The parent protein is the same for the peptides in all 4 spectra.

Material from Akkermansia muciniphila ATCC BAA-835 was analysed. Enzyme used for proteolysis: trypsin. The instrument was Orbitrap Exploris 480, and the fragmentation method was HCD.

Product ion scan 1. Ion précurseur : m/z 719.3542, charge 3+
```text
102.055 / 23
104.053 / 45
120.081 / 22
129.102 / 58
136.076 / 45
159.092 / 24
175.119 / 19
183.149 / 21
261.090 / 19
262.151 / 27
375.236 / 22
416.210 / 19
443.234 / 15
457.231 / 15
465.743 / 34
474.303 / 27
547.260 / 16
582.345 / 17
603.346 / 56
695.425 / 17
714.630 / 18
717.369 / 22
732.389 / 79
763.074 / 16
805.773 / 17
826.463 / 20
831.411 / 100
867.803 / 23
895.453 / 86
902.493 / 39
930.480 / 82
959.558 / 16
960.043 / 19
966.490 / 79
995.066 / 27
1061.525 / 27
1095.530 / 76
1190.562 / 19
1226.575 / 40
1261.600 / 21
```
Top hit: FRQDLGNVMEAYEEVLSR
P(correct): 99%
Peak identities: 102.055 is Imm-E, 104.053 is Imm-M, 120.081 is Imm-F, 136.076 is Imm-Y, 175.119 is y1, 261.090 is int(ME), 262.151 is y2, 375.236 is y3, 416.210 is b7^2+, 457.231 is b8-NH3^2+, 465.743 is b8^2+, 474.303 is y4, 547.260 is b4, 603.346 is y5, 717.369 is b6, 732.389 is y6, 831.411 is b7, 895.453 is y7, 930.480 is b8, 966.490 is y8, 1061.525 is b9, 1095.530 is y9, 1190.562 is b10, 1226.575 is y10, 1261.600 is b11

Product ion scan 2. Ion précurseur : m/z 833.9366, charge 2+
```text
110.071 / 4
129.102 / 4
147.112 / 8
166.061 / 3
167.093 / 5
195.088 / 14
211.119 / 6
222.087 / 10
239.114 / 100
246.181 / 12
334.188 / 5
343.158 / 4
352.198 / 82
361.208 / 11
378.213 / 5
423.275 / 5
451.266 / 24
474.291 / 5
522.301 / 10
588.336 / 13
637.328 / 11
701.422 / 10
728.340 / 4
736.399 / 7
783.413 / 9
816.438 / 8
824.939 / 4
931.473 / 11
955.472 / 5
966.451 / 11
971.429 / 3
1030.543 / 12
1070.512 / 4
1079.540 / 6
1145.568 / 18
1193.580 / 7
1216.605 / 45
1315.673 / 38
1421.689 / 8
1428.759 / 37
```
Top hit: THLVADVDDINIDVK
P(correct): 99%
Peak identities: 110.071 is Imm-H, 129.102 is y1-H2O, 147.112 is y1, 211.119 is a2, 239.114 is b2, 246.181 is y2, 334.188 is b3-H2O, 343.158 is int(DIN), 352.198 is b3, 361.208 is y3, 451.266 is b4, 474.291 is y4, 522.301 is b5, 588.336 is y5, 637.328 is b6, 701.422 is y6, 736.399 is b7, 783.413 is y14^2+, 816.438 is y7, 931.473 is y8, 966.451 is b9, 1030.543 is y9, 1079.540 is b10, 1145.568 is y10, 1193.580 is b11, 1216.605 is y11, 1315.673 is y12, 1421.689 is b13, 1428.759 is y13

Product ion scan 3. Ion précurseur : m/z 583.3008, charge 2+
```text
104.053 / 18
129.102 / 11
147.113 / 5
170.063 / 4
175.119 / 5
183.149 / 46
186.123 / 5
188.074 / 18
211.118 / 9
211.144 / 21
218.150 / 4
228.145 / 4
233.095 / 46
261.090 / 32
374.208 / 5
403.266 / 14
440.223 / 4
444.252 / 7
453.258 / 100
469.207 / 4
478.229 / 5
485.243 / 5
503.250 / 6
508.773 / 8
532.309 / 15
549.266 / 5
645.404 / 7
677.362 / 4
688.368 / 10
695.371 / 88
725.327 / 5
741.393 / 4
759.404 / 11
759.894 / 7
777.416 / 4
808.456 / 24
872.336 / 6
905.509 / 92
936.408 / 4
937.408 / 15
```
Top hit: MEPIYEGKAK
P(correct): 99%
Peak identities: 104.053 is Imm-M, 129.102 is y1-H2O, 147.113 is y1, 183.149 is int(PI-CO), 186.123 is int(GK), 211.144 is int(PI), 218.150 is y2, 233.095 is a2, 261.090 is b2, 374.208 is int(PIY), 403.266 is y4, 444.252 is y8-H2O^2+, 453.258 is y8^2+, 478.229 is int(YEGK), 503.250 is int(EPIY), 508.773 is y9-H2O^2+, 532.309 is y5, 677.362 is y6-H2O, 688.368 is int(PIYEGK), 695.371 is y6, 808.456 is y7, 905.509 is y8

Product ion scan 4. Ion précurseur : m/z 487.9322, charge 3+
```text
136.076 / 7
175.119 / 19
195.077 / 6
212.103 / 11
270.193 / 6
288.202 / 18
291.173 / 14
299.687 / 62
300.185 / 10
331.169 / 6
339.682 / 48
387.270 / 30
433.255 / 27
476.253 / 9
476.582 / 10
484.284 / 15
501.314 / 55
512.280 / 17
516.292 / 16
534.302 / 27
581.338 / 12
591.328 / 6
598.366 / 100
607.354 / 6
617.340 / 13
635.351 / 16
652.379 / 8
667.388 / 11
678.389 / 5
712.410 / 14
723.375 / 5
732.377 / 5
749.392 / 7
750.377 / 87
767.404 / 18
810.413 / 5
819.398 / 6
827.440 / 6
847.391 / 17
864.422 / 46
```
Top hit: RLYTTDNPNVLR
P(correct): 99%
Peak identities: 136.076 is Imm-Y, 175.119 is y1, 212.103 is int(NP), 270.193 is b2, 288.202 is y2, 291.173 is y5-NH3^2+, 299.687 is y5^2+, 387.270 is y3, 433.255 is b3, 484.284 is y4-NH3, 501.314 is y4, 516.292 is b4-H2O, 534.302 is b4, 581.338 is y5-NH3, 598.366 is y5, 607.354 is a5, 617.340 is b5-H2O, 635.351 is b5, 712.410 is y6, 750.377 is b6, 810.413 is y7-NH3, 827.440 is y7, 847.391 is b7-NH3, 864.422 is b7

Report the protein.
Phosphoribosylaminoimidazole-succinocarboxamide synthase (purC, B2UP00).

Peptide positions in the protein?
MEPIYEGKAK (1-10), RLYTTDNPNVLR (11-22), THLVADVDDINIDVK (65-79), FRQDLGNVMEAYEEVLSR (214-231).

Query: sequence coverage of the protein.
The sequence coverage is 55 of 236 residues, equal to 23%.